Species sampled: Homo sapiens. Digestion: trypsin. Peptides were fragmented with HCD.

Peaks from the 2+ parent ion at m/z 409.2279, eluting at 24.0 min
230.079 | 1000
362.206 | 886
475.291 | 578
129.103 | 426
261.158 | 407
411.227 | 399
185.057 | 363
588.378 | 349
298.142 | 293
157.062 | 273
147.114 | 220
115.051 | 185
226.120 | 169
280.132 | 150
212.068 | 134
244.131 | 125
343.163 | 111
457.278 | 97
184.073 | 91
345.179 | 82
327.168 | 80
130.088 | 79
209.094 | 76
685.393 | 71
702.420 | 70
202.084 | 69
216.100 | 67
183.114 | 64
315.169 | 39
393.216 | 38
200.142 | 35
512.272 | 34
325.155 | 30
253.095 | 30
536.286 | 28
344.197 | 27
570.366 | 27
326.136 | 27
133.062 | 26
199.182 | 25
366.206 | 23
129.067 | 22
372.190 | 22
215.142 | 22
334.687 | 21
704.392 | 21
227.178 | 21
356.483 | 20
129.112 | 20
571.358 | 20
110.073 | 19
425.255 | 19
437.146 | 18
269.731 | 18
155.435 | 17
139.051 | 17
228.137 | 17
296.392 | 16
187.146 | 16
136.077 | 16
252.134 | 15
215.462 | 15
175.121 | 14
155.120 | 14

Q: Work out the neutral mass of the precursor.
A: It comes to 816.441 Da, via (m/z − 1.00728) × 2.

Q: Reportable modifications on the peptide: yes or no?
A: Yes, it is modified: deamidation on N1.

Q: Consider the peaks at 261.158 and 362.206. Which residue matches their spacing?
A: With a residue mass of 101.048, threonine (T) matches the gap of 101.048.

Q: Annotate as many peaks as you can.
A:
y1-H2O: 129.103
y1-NH3: 130.088
y1: 147.114
int. LT-CO: 187.146
int. LL-CO: 199.182
int. NL-CO: 200.142
a2: 202.084
b2-H2O: 212.068
int. LT: 215.142
int. TN: 216.100
int. LL: 227.178
int. NL: 228.137
b2: 230.079
y2-NH3: 244.131
y2: 261.158
a3: 315.169
b3-H2O: 325.155
b3-NH3: 326.136
b3: 343.163
y3-H2O: 344.197
y3-NH3: 345.179
y3: 362.206
y4-H2O: 457.278
y4: 475.291
y5-H2O: 570.366
y5: 588.378
y6-NH3: 685.393
y6: 702.420

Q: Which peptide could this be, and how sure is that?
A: {"N[+0.9840]NLLTNK": 0.95, "NN[+0.9840]LLTNK": 0.05}

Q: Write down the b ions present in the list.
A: b2 and b3.